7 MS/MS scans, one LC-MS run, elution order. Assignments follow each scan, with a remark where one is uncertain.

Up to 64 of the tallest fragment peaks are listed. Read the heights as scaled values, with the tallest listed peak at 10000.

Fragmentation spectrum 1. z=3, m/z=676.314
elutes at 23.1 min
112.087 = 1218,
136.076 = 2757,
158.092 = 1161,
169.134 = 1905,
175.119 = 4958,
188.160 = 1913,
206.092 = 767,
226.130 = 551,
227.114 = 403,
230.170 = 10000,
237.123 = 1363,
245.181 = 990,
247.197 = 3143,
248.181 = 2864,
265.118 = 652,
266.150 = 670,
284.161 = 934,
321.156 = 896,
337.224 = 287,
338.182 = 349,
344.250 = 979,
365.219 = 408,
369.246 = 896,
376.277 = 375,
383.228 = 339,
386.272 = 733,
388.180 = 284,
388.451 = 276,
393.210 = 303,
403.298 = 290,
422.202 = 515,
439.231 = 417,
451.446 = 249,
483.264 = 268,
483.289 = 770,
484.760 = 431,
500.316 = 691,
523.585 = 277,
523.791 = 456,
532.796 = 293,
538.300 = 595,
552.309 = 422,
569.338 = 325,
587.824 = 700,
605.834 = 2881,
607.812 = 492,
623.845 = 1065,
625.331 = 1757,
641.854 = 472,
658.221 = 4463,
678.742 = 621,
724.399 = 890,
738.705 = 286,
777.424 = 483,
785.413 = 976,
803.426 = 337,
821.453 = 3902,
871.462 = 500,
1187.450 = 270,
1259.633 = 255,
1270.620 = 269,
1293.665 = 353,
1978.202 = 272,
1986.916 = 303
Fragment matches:
* 112.087 = Imm-R-NH3
* 136.076 = Imm-Y
* 158.092 = y1-NH3
* 175.119 = y1
* 230.170 = tag ion
* 266.150 = int(PVS-H2O)
* 284.161 = int(PVS)
* 321.156 = y2-NH3
* 338.182 = y2
* 383.228 = int(PVSV)
* 386.272 = b1
* 393.210 = b5-H3PO4^2
* 422.202 = y3-NH3
* 439.231 = y3
* 483.289 = b2-NH3
* 500.316 = b2
* 523.791 = y9-H3PO4^2
* 538.300 = y4
* 569.338 = b3-H3PO4
* 625.331 = y5
* 724.399 = y6
* 785.413 = b5-H3PO4
* 821.453 = y7
Proposed peptide: [TMT6plex]-RNS[Phospho]TDS[Phospho]RPVSVTYR (favoured); alternatively [TMT6plex]-RNST[Phospho]DS[Phospho]RPVSVTYR (outside chance)
These differ only in where the modification sits.
Protein's organism: Homo sapiens

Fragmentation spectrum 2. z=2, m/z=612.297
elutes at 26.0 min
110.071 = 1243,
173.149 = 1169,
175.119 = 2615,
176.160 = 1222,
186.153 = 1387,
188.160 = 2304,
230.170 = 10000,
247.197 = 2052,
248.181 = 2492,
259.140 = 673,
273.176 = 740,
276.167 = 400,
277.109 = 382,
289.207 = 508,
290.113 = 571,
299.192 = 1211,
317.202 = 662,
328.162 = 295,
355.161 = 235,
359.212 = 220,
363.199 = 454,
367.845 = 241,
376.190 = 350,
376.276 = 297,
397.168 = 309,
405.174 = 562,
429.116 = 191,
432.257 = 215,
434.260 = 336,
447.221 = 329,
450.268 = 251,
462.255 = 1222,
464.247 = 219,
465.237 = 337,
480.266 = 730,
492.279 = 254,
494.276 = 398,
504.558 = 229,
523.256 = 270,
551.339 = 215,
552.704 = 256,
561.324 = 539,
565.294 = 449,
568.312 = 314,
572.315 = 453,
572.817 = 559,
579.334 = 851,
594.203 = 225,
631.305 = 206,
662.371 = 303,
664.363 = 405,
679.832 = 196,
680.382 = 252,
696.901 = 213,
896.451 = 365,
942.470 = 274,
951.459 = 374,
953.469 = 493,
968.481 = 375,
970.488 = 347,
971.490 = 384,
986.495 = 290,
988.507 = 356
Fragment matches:
* 175.119 = y1
* 230.170 = tag ion
* 259.140 = y2-NH3
* 276.167 = y2
* 363.199 = y3
* 397.168 = b1
* 447.221 = y4-NH3
* 462.255 = b2-H3PO4
* 464.247 = y4
* 561.324 = b3-H3PO4
* 565.294 = y5
* 631.305 = a3
* 662.371 = b4-H3PO4
* 664.363 = y6
Proposed peptide: [TMT6plex]-S[Phospho]YVTTSTR (secure)
Mods: a TMT 6/10/11-plex tag on the N-terminus and phosphorylation on S1 | Matched intensity: 39% | Protein's organism: Homo sapiens

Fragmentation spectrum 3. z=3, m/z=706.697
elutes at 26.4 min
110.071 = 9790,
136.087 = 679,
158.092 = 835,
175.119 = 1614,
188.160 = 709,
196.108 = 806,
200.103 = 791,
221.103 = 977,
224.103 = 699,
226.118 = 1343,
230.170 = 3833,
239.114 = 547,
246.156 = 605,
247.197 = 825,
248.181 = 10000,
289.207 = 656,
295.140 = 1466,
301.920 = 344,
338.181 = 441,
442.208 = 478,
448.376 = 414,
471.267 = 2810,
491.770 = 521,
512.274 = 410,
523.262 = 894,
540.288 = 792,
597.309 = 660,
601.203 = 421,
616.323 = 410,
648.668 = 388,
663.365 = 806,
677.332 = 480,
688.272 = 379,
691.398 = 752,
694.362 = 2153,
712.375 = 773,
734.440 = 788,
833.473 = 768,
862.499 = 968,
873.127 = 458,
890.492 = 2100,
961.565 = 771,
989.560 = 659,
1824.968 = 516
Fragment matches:
* 110.071 = Imm-H
* 158.092 = y1-NH3
* 175.119 = y1
* 200.103 = int(QA)
* 221.103 = int(HT-H2O)
* 226.118 = int(PQ)
* 230.170 = tag ion
* 239.114 = int(HT)
* 246.156 = y2
* 338.181 = int(VHT)
* 471.267 = y4
* 540.288 = y5-H3PO4
* 597.309 = y6-H3PO4
* 663.365 = b4
* 694.362 = y7-H3PO4
* 833.473 = b6
* 862.499 = a7
* 890.492 = b7
* 961.565 = a8
* 989.560 = b8
Proposed peptide: [TMT6plex]-AQFSVAGVHTVPGS[Phospho]PQAR (probable)
Mods: a TMT 6/10/11-plex tag on the N-terminus and phosphorylation on S14 | Matched intensity: 58% | Protein's organism: Homo sapiens

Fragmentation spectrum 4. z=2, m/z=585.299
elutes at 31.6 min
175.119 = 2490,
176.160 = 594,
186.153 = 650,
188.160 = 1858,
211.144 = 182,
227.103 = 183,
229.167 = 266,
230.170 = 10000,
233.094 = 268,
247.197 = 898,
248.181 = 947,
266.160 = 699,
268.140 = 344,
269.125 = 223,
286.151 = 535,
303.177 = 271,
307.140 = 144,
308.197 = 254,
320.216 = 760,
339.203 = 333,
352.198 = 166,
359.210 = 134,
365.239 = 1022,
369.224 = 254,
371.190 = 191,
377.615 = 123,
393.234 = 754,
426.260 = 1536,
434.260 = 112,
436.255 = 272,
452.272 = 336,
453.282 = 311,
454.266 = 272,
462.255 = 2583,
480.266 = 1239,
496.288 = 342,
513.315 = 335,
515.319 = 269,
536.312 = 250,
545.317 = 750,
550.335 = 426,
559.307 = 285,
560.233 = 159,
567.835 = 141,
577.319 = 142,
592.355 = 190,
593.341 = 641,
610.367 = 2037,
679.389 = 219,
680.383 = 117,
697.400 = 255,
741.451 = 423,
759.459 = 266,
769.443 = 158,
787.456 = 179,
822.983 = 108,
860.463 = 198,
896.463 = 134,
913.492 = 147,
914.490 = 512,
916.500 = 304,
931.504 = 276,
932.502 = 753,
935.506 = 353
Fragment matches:
* 175.119 = y1
* 230.170 = tag ion
* 286.151 = y2-NH3
* 303.177 = y2
* 308.197 = int(PPI)
* 339.203 = int(PIQ)
* 365.239 = a1
* 393.234 = b1
* 436.255 = int(PPIQ)
* 462.255 = b2-H3PO4
* 496.288 = y4-NH3
* 513.315 = y4
* 536.312 = precursor-H3PO4^2
* 559.307 = b3-H3PO4
* 560.233 = b2
* 593.341 = y5-NH3
* 610.367 = y5
* 679.389 = y6-H3PO4
* 769.443 = b5-H3PO4
Proposed peptide: [TMT6plex]-YS[Phospho]PPIQR (secure)
Mods: a TMT 6/10/11-plex tag on the N-terminus and phosphorylation on S2 | Matched intensity: 55% | Protein's organism: Homo sapiens

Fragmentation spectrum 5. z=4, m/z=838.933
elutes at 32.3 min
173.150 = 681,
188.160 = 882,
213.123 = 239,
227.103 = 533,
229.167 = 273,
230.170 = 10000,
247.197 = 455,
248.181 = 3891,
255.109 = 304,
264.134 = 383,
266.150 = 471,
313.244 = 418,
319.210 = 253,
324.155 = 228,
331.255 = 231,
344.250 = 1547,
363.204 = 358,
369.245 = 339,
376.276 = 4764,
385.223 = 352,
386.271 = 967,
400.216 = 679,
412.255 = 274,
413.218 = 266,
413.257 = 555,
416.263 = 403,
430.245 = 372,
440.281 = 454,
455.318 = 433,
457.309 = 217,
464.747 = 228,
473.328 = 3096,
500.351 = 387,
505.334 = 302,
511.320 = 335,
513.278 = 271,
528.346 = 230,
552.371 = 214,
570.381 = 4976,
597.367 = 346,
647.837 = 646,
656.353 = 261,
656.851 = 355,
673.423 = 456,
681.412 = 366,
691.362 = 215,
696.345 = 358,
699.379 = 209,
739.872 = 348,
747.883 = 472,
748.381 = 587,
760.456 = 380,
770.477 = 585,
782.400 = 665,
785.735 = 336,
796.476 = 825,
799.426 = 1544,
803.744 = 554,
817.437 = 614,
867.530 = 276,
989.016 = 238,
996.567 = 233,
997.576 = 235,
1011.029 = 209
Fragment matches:
* 230.170 = tag ion
* 266.150 = int(PPA)
* 324.155 = int(PEP)
* 363.204 = int(PPPA)
* 376.276 = y1
* 386.271 = b1
* 400.216 = b6-H3PO4^2
* 413.218 = int(PPAF)
* 440.281 = b2-NH3
* 455.318 = y2-H2O
* 457.309 = b2
* 473.328 = y2
* 500.351 = a3
* 511.320 = b3-NH3
* 513.278 = int(DQLR)
* 528.346 = b3
* 552.371 = y3-H2O
* 570.381 = y3
* 597.367 = b4-H3PO4
* 656.353 = b10-H3PO4^2
* 656.851 = b10-H3PO4^2 13C
* 673.423 = int(PAFK[TMT6plex])
* 681.412 = y4-H2O
* 770.477 = int(PPAFK[TMT6plex])
* 796.476 = y5
* 799.426 = b6-H3PO4
* 867.530 = int(PPPAFK[TMT6plex])
Proposed peptide: [TMT6plex]-RAAS[Phospho]SDQLRDNS[Phospho]PPPAFK[TMT6plex]PEPPK[TMT6plex] (favoured); alternatively [TMT6plex]-RAASS[Phospho]DQLRDNS[Phospho]PPPAFK[TMT6plex]PEPPK[TMT6plex] (outside chance)
These differ only in where the modification sits.
Protein's organism: Homo sapiens

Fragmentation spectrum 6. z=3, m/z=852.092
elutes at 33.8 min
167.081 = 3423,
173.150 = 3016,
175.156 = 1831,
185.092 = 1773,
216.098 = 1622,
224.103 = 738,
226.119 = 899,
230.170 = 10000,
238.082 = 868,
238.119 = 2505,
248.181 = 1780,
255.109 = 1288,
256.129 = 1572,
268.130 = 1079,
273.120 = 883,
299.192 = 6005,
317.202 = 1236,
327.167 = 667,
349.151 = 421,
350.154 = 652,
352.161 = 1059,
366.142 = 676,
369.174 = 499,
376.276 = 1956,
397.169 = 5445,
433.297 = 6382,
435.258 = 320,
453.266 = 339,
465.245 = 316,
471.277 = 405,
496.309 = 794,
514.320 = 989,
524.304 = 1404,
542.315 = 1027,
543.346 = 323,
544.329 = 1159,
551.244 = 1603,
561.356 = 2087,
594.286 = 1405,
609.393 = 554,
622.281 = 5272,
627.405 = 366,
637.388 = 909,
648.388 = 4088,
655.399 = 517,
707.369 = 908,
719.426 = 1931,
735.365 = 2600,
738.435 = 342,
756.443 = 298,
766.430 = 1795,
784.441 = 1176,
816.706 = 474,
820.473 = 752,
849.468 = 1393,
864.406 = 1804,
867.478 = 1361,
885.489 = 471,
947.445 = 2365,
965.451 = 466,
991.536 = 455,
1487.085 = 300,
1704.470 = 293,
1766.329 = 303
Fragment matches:
* 167.081 = int(PS-H2O)
* 185.092 = int(PS)
* 216.098 = int(SQ)
* 226.119 = int(PGA)
* 230.170 = tag ion
* 238.119 = int(PSA-H2O)
* 255.109 = int(GSQ-H2O)
* 256.129 = int(PSA)
* 273.120 = int(GSQ)
* 327.167 = int(PSAA)
* 369.174 = a1
* 376.276 = y1
* 397.169 = b1
* 433.297 = y2
* 453.266 = b3-H3PO4
* 524.304 = b4-H3PO4
* 543.346 = y3-H2O
* 544.329 = y3-NH3
* 551.244 = b3
* 561.356 = y3
* 594.286 = a4
* 622.281 = b4
* 637.388 = b5-H3PO4
* 648.388 = y4
* 707.369 = a5
* 719.426 = y5
* 735.365 = b5
* 766.430 = b6-H3PO4
* 820.473 = y6
* 864.406 = b6
* 867.478 = b7-H3PO4
* 947.445 = b7-H2O
* 965.451 = b7
* 991.536 = y8
Proposed peptide: [TMT6plex]-S[Phospho]PGALETPSAAGSQGNTASQGK[TMT6plex] (secure)
Mods: a TMT 6/10/11-plex tag on the N-terminus, phosphorylation on S1 and a TMT 6/10/11-plex tag on K22 | Matched intensity: 71% | Protein's organism: Homo sapiens

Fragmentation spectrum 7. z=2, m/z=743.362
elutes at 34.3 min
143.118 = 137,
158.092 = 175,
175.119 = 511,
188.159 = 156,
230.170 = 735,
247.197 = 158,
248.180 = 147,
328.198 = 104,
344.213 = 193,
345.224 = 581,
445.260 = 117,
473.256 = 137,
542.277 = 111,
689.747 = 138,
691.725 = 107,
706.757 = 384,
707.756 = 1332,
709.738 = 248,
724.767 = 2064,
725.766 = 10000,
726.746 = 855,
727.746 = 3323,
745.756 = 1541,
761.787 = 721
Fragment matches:
* 158.092 = y1-NH3
* 175.119 = y1
* 230.170 = tag ion
* 328.198 = y3-NH3
* 344.213 = b1
* 345.224 = y3
* 445.260 = a2
* 473.256 = b2
* 542.277 = b3-H3PO4
Proposed peptide: [TMT6plex]-NES[Phospho]LTATDGLR (favoured); alternatively [TMT6plex]-NESLT[Phospho]ATDGLR (outside chance); alternatively [TMT6plex]-NESLTAT[Phospho]DGLR (outside chance)
These differ only in where the modification sits.
Protein's organism: Homo sapiens

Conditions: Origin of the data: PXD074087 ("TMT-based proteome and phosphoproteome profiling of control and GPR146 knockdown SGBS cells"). The sample under study is from Homo sapiens. The study asks how the orphan receptor GPR146 shapes protein abundance and phosphorylation signalling in human SGBS preadipocytes. Control and GPR146 knockdown cells (three replicates each) were multiplexed with TMT6plex and analysed as total proteome input and as TiO2-enriched phosphopeptides, each fractionated by high-pH reversed phase. Urea lysis, TCEP/chloroacetamide, Lys-C/trypsin digestion, HLB desalting; TiO2 phosphopeptide enrichment; TMT6plex labelling, pooling, high-pH RP fractionation; nLC1000 with 50 cm EasySpray C18, 70 min gradient, Orbitrap Fusion Lumos DDA positive mode, HCD. Sample details: strain: SGBS; material: preadipocyte cells; extract: TiO2-enriched phosphopeptides; multiplexed conditions: control and GPR146 knockdown, 3 replicates each. Proteolysis was carried out with trypsin. Instrument: Orbitrap Fusion Lumos; fragmentation: HCD.